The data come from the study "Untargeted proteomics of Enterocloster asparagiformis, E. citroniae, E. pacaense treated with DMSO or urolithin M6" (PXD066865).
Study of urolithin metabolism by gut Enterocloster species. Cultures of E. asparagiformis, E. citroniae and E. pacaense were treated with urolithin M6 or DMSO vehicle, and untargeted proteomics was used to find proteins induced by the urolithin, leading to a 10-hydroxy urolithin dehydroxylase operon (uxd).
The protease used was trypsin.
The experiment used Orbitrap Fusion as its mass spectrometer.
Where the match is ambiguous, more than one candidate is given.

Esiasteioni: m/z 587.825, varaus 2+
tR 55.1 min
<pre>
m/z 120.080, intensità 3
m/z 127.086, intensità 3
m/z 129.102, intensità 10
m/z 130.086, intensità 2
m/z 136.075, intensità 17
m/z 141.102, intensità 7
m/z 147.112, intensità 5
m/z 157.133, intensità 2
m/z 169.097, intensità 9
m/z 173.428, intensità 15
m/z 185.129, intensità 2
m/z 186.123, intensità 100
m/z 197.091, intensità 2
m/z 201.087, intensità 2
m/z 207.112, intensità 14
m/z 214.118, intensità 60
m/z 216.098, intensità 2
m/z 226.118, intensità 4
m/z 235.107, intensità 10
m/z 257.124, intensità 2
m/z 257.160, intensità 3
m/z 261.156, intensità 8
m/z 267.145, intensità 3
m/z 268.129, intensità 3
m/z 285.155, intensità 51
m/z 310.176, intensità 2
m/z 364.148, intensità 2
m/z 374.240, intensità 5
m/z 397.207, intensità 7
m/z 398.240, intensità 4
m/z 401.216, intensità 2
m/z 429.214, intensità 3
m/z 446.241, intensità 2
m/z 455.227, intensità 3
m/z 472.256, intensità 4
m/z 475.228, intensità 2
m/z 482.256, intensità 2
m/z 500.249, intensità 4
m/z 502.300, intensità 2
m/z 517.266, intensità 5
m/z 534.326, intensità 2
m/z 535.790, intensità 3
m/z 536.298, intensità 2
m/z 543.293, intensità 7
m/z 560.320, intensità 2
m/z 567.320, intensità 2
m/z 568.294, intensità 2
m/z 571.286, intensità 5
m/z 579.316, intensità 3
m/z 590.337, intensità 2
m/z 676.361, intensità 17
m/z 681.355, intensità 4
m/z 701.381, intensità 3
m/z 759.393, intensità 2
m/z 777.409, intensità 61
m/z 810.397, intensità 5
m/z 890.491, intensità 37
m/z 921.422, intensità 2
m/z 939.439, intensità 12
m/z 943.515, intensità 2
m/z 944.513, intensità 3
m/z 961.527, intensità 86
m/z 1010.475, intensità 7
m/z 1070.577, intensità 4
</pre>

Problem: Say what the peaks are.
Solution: a2 = 186.12, y9 = 961.53, y7 = 777.41, b2 = 214.12, b3 = 285.16, y8 = 890.49, y6 = 676.36, y1-H2O = 129.10, y2 = 261.16, y1 = 147.11, y3 = 374.24, b4 = 398.24, b3-NH3 = 268.13, b3-H2O = 267.15, a3 = 257.16, y9-H2O+i = 944.51, p-NH3^2 = 579.32, internal AI-CO = 157.13, y9-H2O = 943.52, y1-NH3 = 130.09, internal AI = 185.13, b5-NH3 = 482.26, y7-H2O = 759.39, b2-NH3 = 197.09, y4 = 502.30, internal SQ = 216.10

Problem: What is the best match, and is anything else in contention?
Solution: NVAITSSQLNK
Chance of being right: 0.99
Competing matches: n/a
Further peaks fit a co-eluting peptide: YAEENGISYK, charge 2, m/z 587.27; its peaks: b2 = 235.11, y2 = 310.18, b3 = 364.15, y3 = 397.21, y6 = 681.36, y7 = 810.40, y8 = 939.44, y9 = 1010.48